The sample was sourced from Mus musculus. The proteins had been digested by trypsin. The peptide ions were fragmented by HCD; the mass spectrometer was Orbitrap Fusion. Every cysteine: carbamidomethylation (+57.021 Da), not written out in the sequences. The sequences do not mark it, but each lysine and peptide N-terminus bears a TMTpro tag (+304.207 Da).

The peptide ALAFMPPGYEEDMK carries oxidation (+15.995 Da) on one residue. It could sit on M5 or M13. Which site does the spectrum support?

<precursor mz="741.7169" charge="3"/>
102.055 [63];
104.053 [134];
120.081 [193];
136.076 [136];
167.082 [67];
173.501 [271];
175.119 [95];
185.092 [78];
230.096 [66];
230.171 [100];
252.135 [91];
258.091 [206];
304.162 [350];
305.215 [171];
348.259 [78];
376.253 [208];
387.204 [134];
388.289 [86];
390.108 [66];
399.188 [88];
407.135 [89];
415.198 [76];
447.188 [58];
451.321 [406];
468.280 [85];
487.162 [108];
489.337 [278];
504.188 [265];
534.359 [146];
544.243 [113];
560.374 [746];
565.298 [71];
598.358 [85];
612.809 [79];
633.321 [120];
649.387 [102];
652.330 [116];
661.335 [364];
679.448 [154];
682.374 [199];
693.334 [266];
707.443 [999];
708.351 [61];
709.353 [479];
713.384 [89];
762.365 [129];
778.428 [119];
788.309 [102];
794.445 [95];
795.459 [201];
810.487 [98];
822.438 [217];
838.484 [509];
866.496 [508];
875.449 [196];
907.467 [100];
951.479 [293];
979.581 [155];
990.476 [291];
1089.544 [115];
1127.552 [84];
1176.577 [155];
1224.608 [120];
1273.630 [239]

Localized to M13: ALAFMPPGYEEDM(+15.99)K. Supporting ion data: y9++ at 693.334, y3 at 713.384 and b5 at 838.484. Fit: M13, not M5.

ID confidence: 99%
Fragment assignments: 707.44 = b4 | 560.37 = b3 | 838.48 = b5 | 451.32 = y1 | 661.34 = y9-CH4SO++ | 489.34 = b2 | 693.33 = y9++ | 376.25 = b1 | 120.08 = imm(F) | 305.22 = intact tag | 679.45 = a4 | 534.36 = y2-CH4SO | 136.08 = imm(Y) | 104.05 = imm(M) | 1224.61 = y8-CH4SO | 778.43 = y4-CH4SO | 544.24 = PPGYE internal | 649.39 = y3-CH4SO | 907.47 = y5-CH4SO | 810.49 = a5 | 252.14 = PPG internal | 713.38 = y3 | 598.36 = y2 | 1127.55 = y7-CH4SO | 348.26 = a1 | 415.20 = PPGY internal | 102.06 = imm(E) | 447.19 = PGYE internal